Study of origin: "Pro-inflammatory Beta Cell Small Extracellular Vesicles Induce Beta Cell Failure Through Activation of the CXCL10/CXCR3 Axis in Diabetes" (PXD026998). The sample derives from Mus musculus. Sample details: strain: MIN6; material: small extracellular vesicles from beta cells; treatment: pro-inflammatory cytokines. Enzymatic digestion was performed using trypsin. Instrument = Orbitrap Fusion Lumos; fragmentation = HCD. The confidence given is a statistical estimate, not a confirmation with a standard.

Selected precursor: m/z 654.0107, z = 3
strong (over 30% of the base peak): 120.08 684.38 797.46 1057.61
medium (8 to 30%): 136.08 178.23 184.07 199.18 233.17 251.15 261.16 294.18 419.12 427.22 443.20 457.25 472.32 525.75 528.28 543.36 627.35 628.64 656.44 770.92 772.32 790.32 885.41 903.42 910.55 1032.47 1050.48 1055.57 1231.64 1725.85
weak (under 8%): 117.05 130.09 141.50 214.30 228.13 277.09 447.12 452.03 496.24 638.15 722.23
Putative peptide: EM(ox)PSEISIFLLGVAYFK [99%]
Monoisotopic mass: 1959.0063 Da
Error: +2.0 ppm
Backbone bonds with an ion: 10 of 16
Species: Bos taurus
Stretches of unproven order: E1-M2, P3-S7, F16-K17
Assigned peaks:
m/z 120.08: immonium F
m/z 130.09: y(1)-NH3
m/z 136.08: immonium Y
m/z 228.13: internal-GVA
m/z 233.17: internal-IF-CO
m/z 261.16: internal-IF
m/z 277.09: b(2)
m/z 294.18: y(2)
m/z 427.22: internal-PSEI
m/z 457.25: y(3)
m/z 528.28: y(4)
m/z 627.35: y(5)
m/z 684.38: y(6)
m/z 772.32: b(7)-H2O
m/z 790.32: b(7)
m/z 797.46: y(7)
m/z 885.41: b(8)-H2O
m/z 903.42: b(8)
m/z 910.55: y(8)
m/z 1032.47: b(9)-H2O
m/z 1050.48: b(9)
m/z 1057.61: y(9)